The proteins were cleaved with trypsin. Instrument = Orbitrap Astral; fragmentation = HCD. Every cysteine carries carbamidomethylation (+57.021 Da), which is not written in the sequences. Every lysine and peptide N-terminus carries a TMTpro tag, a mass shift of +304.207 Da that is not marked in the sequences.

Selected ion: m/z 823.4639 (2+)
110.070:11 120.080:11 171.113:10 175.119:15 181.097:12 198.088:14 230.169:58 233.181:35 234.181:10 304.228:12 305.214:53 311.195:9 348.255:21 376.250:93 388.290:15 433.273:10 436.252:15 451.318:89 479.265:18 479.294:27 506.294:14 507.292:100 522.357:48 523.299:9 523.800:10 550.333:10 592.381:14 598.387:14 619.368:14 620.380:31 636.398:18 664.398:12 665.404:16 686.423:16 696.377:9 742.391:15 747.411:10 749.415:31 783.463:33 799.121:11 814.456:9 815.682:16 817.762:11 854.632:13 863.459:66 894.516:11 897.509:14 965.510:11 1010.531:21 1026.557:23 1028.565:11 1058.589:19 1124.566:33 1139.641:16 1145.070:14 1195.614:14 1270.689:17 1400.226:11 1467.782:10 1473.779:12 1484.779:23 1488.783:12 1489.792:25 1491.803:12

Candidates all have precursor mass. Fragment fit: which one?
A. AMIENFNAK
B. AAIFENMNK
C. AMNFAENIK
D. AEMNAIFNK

A, namely AMIENFNAK. For the b and y ions, the match counts are 16 for A, 4 for B, 6 for C and 4 for D.

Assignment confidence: 99%
Marked peaks: [(451.318, "y1"), (522.357, "y2"), (636.398, "y3"), (783.463, "y4"), (897.509, "y5"), (1026.557, "y6"), (1139.641, "y7"), (1270.689, "y8"), (376.250, "b1"), (507.292, "b2"), (620.380, "b3"), (749.415, "b4"), (863.459, "b5"), (1010.531, "b6"), (1124.566, "b7"), (1195.614, "b8"), (619.368, "y3-NH3"), (348.255, "a1"), (479.294, "a2"), (592.381, "a3"), (814.456, "p-H2O++"), (120.080, "imm. F"), (305.214, "whole tag")]